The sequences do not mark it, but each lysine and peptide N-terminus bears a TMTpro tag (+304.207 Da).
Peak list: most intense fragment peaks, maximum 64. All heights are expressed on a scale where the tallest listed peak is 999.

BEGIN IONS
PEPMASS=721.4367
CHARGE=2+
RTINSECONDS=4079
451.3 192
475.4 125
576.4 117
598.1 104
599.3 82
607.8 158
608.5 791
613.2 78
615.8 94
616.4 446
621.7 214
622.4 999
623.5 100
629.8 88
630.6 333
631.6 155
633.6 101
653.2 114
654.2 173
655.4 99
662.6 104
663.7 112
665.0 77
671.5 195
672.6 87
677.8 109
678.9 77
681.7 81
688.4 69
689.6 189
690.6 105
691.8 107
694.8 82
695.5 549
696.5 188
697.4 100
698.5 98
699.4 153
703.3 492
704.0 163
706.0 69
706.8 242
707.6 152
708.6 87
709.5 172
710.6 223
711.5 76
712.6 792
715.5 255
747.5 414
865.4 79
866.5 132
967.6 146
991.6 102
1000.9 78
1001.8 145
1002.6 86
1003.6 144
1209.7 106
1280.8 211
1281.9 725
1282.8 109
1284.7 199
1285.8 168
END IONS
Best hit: GLTGNPFK (firm, 98%)
Modified residues: only the fixed ones; Elemental formula: C54[13C]14H110N12[15N]4O17; Monoisotopic mass: 1440.8586 Da; Share of listed intensity explained: 23%; Backbone bonds with an ion: 5 of 7; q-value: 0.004; From protein: Dumpy, isoform Q (dpy, M9PB30); Location: 8761-8768; Species: Drosophila melanogaster; Residues whose order the peaks leave open: G1-L2, P6-F7
Fragment annotation:
451.3  y1
475.4  b2
576.4  b3
633.6  b4
695.5  y3
696.5  y3 isotope
712.6  parent-H2O++
747.5  b5
866.5  y5
967.6  y6
991.6  b7

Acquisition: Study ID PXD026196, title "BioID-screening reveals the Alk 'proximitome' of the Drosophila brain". The sample derives from Drosophila melanogaster. Sample details: material: larval brain; extract: streptavidin pull-down of biotinylated proteins. The protease used was trypsin. Spectra were acquired by CID fragmentation; the instrument was Orbitrap Fusion Lumos. Fragment masses are of low resolution, good to about 0.5 m/z.